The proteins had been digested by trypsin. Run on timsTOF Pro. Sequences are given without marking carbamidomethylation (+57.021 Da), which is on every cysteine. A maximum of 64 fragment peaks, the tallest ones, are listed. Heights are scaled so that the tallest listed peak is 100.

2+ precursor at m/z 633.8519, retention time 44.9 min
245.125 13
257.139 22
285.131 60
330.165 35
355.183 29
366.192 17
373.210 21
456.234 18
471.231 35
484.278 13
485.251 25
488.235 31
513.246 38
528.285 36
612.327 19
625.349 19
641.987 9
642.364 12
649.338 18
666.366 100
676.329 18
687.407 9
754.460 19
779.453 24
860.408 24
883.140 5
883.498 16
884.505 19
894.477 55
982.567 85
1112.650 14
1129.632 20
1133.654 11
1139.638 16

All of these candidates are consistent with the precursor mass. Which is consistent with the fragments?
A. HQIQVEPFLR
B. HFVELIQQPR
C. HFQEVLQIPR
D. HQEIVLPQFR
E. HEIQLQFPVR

(B)
Matched b and y ions stand at 1 for A, 7 for B, 3 for C, 1 for D and 1 for E.

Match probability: 0.99
Fragment matches: {"257.139": "a2", "285.131": "b2", "366.192": "b3-H2O", "484.278": "ELIQ internal", "485.251": "a4", "513.246": "b4", "528.285": "y4", "754.460": "y6", "883.498": "y7", "982.567": "y8", "1129.632": "y9"}